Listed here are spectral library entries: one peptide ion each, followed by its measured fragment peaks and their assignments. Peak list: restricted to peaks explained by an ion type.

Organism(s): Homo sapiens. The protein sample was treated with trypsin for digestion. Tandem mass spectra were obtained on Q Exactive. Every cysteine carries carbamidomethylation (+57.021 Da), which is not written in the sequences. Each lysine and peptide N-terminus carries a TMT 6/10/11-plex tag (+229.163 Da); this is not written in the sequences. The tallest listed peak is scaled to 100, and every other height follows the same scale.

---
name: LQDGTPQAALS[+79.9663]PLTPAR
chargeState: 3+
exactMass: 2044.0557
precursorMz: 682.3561
ms2:
  158.09: 6  # y1-NH3
  175.12: 31  # y1
  229.13: 5  # y2-NH3
  230.17: 56  # cleaved tag
  297.16: 21  # internal PQA
  315.26: 14  # a1
  326.18: 24  # y3-NH3
  343.21: 43  # y3
  343.25: 24  # b1
  368.19: 4  # internal PQAA
  427.23: 4  # y4-NH3
  444.26: 23  # y4
  471.31: 19  # b2
  557.34: 10  # y5
  586.34: 52  # b3
  637.36: 4  # y6-NH3
  643.36: 45  # b4
  654.39: 54  # y6
  716.41: 57  # a5
  723.41: 28  # y7-H3PO4
  726.40: 23  # b5-H2O
  744.41: 100  # b5
  836.50: 31  # y8-H3PO4
  907.53: 24  # y9-H3PO4
  941.52: 5  # a7
  969.52: 12  # b7
  978.57: 29  # y10-H3PO4
  1040.55: 6  # b8
  1106.63: 5  # y11-H3PO4
  1111.59: 9  # b9
Assignment confidence: 0.99

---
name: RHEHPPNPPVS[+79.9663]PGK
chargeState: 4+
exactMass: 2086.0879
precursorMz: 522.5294
ms2:
  110.07: 13  # H immonium
  167.12: 3  # internal PP-CO
  184.11: 4  # internal PN-CO
  195.11: 5  # internal PP
  212.10: 14  # internal PN
  230.17: 19  # cleaved tag
  235.12: 2  # internal HP
  253.66: 2  # b2-NH3^2
  262.17: 2  # b2^2
  263.81: 2  # b4^3
  265.68: 19  # y3^2
  267.11: 2  # internal HE
  300.19: 14  # y4-H3PO4^2
  309.16: 31  # internal PPN
  326.69: 12  # b3^2
  349.72: 3  # y5-H3PO4^2
  366.53: 12  # b7^3
  376.28: 16  # y1
  386.22: 3  # b4-H2O^2
  386.27: 7  # b1
  386.70: 6  # b4-NH3^2
  395.22: 54  # b4^2
  398.25: 9  # y6-H3PO4^2
  398.88: 3  # b8^3
  406.21: 3  # internal PPNP
  433.30: 44  # y2
  435.23: 2  # b5-NH3^2
  443.75: 20  # b5^2
  446.21: 2  # internal HPPN
  446.78: 15  # y7-H3PO4^2
  492.27: 5  # b6^2
  506.31: 3  # b2-NH3
  530.35: 16  # y3
  540.29: 2  # b7-H2O^2
  540.78: 12  # b7-NH3^2
  549.29: 100  # b7^2
  597.82: 4  # b8^2
  599.37: 12  # y4-H3PO4
  624.38: 3  # a3
  635.35: 6  # b3-NH3
  652.37: 10  # b3
  698.44: 17  # y5-H3PO4
  761.43: 10  # a4
  771.42: 2  # b4-H2O
  772.40: 7  # b4-NH3
  789.43: 28  # b4
  795.49: 13  # y6-H3PO4
  892.54: 2  # y7-H3PO4
  1097.58: 4  # b7
Assignment confidence: 0.99

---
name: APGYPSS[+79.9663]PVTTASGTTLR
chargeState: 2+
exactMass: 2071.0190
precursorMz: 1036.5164
ms2:
  112.09: 2  # R-NH3 immonium
  136.08: 11  # Y immonium
  155.08: 18  # internal PG
  157.10: 2  # internal PS-CO
  158.09: 4  # y1-NH3
  167.08: 5  # internal PS-H2O
  169.13: 4  # internal PV-CO
  175.12: 19  # y1
  185.09: 5  # internal PS
  187.14: 2  # internal TL-CO
  197.13: 2  # internal PV
  215.14: 2  # internal TL
  230.17: 100  # cleaved tag
  271.18: 2  # y2-NH3
  273.21: 52  # a1
  280.16: 2  # internal PVT-H2O
  288.20: 3  # y2
  298.18: 4  # internal PVT
  301.21: 70  # b1
  318.14: 12  # internal PGY
  372.22: 2  # y3-NH3
  389.25: 3  # y3
  398.26: 4  # b2
  415.20: 4  # internal PGYP
  427.29: 4  # a3
  455.28: 22  # b3
  547.32: 5  # y5
  586.82: 3  # y12-H3PO4^2
  590.35: 39  # a4
  618.34: 33  # b4
  634.35: 5  # y6
  705.39: 8  # y7
  802.43: 3  # b6
  806.43: 9  # y8
  871.45: 12  # b7-H3PO4
  889.47: 6  # y9-H2O
  907.48: 15  # y9
  987.53: 5  # parent-H3PO4^2
  1006.55: 3  # y10
  1085.59: 6  # y11-H2O
  1103.60: 38  # y11
  1172.62: 4  # y12-H3PO4
  1259.66: 2  # y13-H3PO4
  1356.71: 11  # y14-H3PO4
  1673.85: 7  # y17-H3PO4
Assignment confidence: 0.98